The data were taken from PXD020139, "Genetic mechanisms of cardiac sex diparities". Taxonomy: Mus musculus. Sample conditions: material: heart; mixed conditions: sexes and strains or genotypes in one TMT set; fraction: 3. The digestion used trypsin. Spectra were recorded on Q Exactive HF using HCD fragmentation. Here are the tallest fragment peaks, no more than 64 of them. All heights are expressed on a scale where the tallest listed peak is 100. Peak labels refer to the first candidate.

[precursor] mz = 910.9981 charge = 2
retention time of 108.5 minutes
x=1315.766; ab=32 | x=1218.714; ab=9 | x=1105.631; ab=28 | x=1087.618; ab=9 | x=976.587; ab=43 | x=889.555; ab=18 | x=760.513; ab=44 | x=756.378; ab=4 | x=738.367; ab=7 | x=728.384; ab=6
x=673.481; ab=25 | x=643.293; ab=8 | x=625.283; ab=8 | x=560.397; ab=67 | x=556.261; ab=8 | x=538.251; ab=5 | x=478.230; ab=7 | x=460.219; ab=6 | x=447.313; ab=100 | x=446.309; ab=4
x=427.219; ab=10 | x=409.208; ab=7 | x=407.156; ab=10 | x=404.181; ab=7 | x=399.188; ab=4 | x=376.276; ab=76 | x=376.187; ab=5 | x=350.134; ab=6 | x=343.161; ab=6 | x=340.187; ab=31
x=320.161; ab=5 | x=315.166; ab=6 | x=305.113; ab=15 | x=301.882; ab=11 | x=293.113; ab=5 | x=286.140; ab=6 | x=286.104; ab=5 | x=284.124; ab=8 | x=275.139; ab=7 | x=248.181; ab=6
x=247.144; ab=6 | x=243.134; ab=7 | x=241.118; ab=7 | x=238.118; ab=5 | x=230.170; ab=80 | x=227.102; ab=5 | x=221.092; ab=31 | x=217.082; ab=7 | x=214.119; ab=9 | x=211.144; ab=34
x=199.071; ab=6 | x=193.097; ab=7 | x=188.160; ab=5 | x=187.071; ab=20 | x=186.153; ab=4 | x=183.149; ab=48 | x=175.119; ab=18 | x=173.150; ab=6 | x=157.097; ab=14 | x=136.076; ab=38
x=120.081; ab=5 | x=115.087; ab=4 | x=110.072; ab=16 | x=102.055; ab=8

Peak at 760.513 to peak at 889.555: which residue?
The gap comes to 129.042. The residue that fits is glutamate (E), residue mass 129.043.

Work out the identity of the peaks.
376.276 y1 +K[TMT6plex], 447.313 y2 +A, 560.397 y3 +I, 673.481 y4 +L, 760.513 y5 +S, 889.555 y6 +E, 976.587 y7 +S, 1105.631 y8 +E, 1218.714 y9 +L, 1315.766 y10 +P, 221.092 b2 +YG, 320.161 b3 +V, 1087.618 y8-H2O, 193.097 a2, 157.097 internal GV, 183.149 internal PL-CO, 187.071 internal GE, 199.071 internal ES-H2O, 211.144 internal PL, 214.119 internal GVG, 217.082 internal ES, 227.102 internal EP, 243.134 internal LE, 284.124 internal GEP, 286.140 internal VGE, 340.187 internal EPL, 343.161 internal GVGE, 427.219 internal PLES, 556.261 internal PLESE, 643.293 internal PLESES, 102.055 imm E, 136.076 imm Y, 230.170 intact tag

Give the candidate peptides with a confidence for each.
{"YGVGEPLESESLIAK[TMT6plex]": "99%"}

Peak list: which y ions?
y1, y2, y3, y4, y5, y6, y7, y8, y9 and y10.